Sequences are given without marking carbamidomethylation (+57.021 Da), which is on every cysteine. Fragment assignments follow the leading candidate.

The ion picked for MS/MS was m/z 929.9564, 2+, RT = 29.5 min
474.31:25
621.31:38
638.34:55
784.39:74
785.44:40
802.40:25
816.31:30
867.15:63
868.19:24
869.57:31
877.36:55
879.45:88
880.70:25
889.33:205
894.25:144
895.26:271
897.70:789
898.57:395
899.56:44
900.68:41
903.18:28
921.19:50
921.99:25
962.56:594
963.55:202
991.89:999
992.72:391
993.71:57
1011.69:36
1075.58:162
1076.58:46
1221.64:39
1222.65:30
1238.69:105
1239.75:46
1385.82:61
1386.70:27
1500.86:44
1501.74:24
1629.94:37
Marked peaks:
962.56 → y8
963.55 → y8 isotope
1075.58 → y9
1238.69 → y10
879.45 → b7-H2O or y14^2+
784.39 → b6
1385.82 → y11
638.34 → y5
921.19 → precursor-H2O^2+
1239.75 → y10 isotope
1076.58 → y9 isotope
1500.86 → y12
785.44 → b6 isotope
1629.94 → y13
869.57 → a7
1386.70 → y11 isotope
474.31 → b4
1501.74 → y12 isotope
Match: TKEDFYLPQVAM[+15.9949]CLK, almost certain
Chemical formula: C83H131N19O25S2
Calculated monoisotopic mass: 1857.9005 Da
Precursor mass error: -1.2 ppm
Share of listed intensity explained: 31%
Bonds covered: 7 of 14
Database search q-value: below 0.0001
Organism: Eubacterium limosum
Precursor neutral mass: 1857.898 Da
Residues the ladder does not order: T1-K2, P8-V10, A11-K15

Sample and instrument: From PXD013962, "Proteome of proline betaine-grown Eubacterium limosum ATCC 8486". Species sampled: Eubacterium limosum. Sample details: strain: ATCC 8486; material: cells; medium: defined medium with 50 mM proline betaine; treatment: growth substrate proline betaine. The peptides come from proteins digested with trypsin. Spectra from Orbitrap Fusion. The fragment scans are low resolution (about ±0.5 m/z).